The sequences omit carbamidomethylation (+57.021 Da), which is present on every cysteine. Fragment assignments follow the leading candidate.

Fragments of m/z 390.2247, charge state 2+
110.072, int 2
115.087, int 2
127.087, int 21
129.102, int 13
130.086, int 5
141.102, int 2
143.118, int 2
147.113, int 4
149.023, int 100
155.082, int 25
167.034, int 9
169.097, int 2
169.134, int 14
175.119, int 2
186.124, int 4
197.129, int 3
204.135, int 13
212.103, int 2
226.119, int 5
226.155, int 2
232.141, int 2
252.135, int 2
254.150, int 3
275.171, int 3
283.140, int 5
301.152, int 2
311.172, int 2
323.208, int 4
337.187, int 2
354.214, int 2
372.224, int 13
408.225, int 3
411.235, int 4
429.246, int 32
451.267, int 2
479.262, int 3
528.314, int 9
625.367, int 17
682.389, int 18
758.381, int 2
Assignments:
mz,ion
147.113,y1
204.135,y2
275.171,y3
372.224,y4
429.246,y5
528.314,y6
625.367,y7
682.389,y8
155.082,b2
252.135,b3
408.225,b5
129.102,y1-18
130.086,y1-17
186.124,y2-18
354.214,y4-18
127.087,a2
141.102,internal PA-28
169.097,internal PA
169.134,internal PV-28
197.129,internal PV
226.119,internal GPA
254.150,internal GPV
283.140,internal GPAG
311.172,internal GPVG
479.262,internal PVGPAG
Top candidate: PGPVGPAGK (0.99)
Modifications: none
Calculated monoisotopic mass: 778.4337 Da
Explained intensity: 62%
Bond coverage: 8 of 8
Precursor neutral mass: 778.435 Da
Termini: one end was not made by the enzyme
Order taken from the database: none

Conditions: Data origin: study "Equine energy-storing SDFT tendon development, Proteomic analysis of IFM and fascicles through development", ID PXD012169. The sample material stems from Equus caballus. The sample: material: superficial digital flexor tendon fascicles; time: 1-2 years. Digestion was done with trypsin. Instrument used: Q Exactive.